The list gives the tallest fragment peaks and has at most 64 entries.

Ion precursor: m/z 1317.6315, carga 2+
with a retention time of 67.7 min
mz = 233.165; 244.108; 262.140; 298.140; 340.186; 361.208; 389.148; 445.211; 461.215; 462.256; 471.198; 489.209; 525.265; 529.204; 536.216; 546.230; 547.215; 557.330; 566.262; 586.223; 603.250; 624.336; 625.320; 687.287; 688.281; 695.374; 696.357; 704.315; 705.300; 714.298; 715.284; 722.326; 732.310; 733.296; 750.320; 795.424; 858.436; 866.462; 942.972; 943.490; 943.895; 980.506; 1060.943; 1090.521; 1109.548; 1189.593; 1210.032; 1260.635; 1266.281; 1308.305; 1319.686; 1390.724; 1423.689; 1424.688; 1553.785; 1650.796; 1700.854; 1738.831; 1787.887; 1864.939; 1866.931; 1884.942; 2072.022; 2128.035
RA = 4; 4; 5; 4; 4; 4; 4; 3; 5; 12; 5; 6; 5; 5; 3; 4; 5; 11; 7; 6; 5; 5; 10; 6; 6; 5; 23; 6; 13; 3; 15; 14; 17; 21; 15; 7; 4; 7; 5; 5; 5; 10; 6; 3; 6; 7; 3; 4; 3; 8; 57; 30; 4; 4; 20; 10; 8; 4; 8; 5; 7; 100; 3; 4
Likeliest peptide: FNSGTGWPSFYAPLENAVAYTVDK
Confidence in the match: 0.99
Other candidates: none in contention
Modifications: none
Chemical formula: C123H172N28O37
Calculated monoisotopic mass: 2633.2438 Da
Precursor mass error: +1.8 ppm
Explained intensity: 70%
Bonds covered: 16 of 23
Protein match: peptide-methionine (R)-S-oxide reductase (sll1680, P72779)
Position in protein: 108-131
Organism: Synechocystis sp.
Neutral mass: 2633.248 Da
What each peak is: 244.108 b2-H2O+ | 262.140 y2+ | 340.186 internal-PLE | 361.208 y3+ | 389.148 b4-NH3+ | 462.256 y4+ | 489.209 b5-H2O+ | 525.265 internal-PLENA | 546.230 b6-H2O+ | 547.215 b6-NH3+ | 566.262 internal-PSFYA | 624.336 internal-PLENAV | 625.320 y5+ | 696.357 y6+ | 722.326 a7+ | 732.310 b7-H2O+ | 733.296 b7-NH3+ | 750.320 b7+ | 795.424 y7+ | 866.462 y8+ | 942.972 y17++ | 980.506 y9+ | 1109.548 y10+ | 1319.686 y12+ | 1390.724 y13+ | 1553.785 y14+ | 1700.854 y15+ | 1787.887 y16+ | 1866.931 y17-H2O+ | 1884.942 y17+ | 2128.035 y19+

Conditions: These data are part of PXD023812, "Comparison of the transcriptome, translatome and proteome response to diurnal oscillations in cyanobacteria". The sample was taken from Synechocystis sp. PCC 6803 substr. GT-I. The sample: strain: PCC 6803 substrain GT-I; material: cells; medium: BG-11; setting: turbidostat photobioreactor, artificial day-night light regime, 7% CO2. Cleaved with trypsin. Data were collected with HCD fragmentation on Q Exactive HF.